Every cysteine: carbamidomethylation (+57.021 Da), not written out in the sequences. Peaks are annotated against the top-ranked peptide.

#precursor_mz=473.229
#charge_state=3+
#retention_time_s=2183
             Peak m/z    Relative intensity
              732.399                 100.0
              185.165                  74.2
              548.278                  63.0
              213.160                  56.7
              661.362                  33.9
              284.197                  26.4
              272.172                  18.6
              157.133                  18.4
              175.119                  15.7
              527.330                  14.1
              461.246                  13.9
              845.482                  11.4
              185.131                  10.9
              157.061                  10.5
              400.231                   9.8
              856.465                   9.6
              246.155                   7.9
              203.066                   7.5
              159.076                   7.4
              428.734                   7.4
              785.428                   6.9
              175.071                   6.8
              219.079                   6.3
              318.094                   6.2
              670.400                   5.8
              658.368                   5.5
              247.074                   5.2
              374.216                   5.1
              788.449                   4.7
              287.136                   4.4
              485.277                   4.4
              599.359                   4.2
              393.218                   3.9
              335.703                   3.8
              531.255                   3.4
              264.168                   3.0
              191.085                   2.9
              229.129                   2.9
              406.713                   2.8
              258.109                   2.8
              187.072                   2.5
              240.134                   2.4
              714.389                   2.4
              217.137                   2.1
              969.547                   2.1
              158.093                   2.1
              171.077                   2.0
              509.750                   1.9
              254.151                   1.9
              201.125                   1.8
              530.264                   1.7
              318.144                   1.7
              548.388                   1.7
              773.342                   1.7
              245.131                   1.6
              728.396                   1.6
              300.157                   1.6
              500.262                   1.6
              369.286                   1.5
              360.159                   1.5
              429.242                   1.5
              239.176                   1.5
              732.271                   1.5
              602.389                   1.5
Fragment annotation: 158.093 y1-NH3; 175.071 a2; 175.119 y1; 203.066 b2; 318.094 b3; 335.703 y6++; 393.218 y7++; 400.231 y3; 428.734 y8++; 485.277 y9++; 599.359 y5; 670.400 y6; 785.428 y7; 856.465 y8; 969.547 y9
Candidates, best first:
1. SDDMLADAAKPQR (strong, 90%)
Chemical formula: C57H96N18O22S | Calculated mass: 1416.6667 Da | Backbone bonds with an ion: 9 of 12 | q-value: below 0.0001 | Protein match: Regulatory protein, IclR family (Rmet_0336, Q1LRK4) | Location: 2-14 | Organism: Cupriavidus metallidurans | Precursor neutral mass: 1416.665 Da | Stretches of unproven order: S1-D2, A9-K10, P11-Q12
Looks chimeric with: VLAISSGAAR (2+, m/z 472.78): 213.160 b2; 246.155 y2; 284.197 b3; 374.216 y4; 461.246 y5; 548.278 y6; 661.362 y7; 732.399 y8; 845.482 y9

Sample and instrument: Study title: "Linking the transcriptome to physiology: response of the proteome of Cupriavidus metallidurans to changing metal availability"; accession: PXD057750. Species: Cupriavidus metallidurans CH34. The sample: medium: Tris-buffered mineral salt medium with sodium gluconate. Proteins were cut into peptides with trypsin. Fragmentation by HCD; spectra measured on Orbitrap Exploris 480.